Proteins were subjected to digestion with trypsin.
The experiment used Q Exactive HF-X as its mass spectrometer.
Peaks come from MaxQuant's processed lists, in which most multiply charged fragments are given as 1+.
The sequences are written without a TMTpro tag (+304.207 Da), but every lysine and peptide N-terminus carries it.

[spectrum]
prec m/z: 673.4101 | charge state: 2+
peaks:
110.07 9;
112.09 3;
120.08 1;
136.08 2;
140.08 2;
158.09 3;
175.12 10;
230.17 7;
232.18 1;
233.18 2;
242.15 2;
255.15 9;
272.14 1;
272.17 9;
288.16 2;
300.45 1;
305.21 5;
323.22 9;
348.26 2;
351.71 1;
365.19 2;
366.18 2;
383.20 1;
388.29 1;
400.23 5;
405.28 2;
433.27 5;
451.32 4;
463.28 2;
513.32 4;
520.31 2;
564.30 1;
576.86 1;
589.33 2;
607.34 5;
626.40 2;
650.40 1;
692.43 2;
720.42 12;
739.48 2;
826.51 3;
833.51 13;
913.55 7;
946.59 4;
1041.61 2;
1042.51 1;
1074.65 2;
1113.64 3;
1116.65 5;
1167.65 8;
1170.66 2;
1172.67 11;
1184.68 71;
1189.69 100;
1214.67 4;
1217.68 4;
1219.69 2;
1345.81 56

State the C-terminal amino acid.
R, arginine.

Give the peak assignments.
175.12  y1
272.17  y2
400.23  y3
513.32  y4
626.40  y5
739.48  y6
826.51  y7
913.55  y8
433.27  b1
520.31  b2
607.34  b3
720.42  b4
833.51  b5
946.59  b6
1074.65  b7
158.09  y1-NH3
255.15  y2-NH3
383.20  y3-NH3
589.33  b3-H2O
405.28  a1
692.43  a4
1345.81  prec
288.16  internal-SSI
112.09  immonium R-NH3
305.21  cleaved tag

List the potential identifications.
QSSIIIQPR, probability 99%

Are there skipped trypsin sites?
No missed cleavages.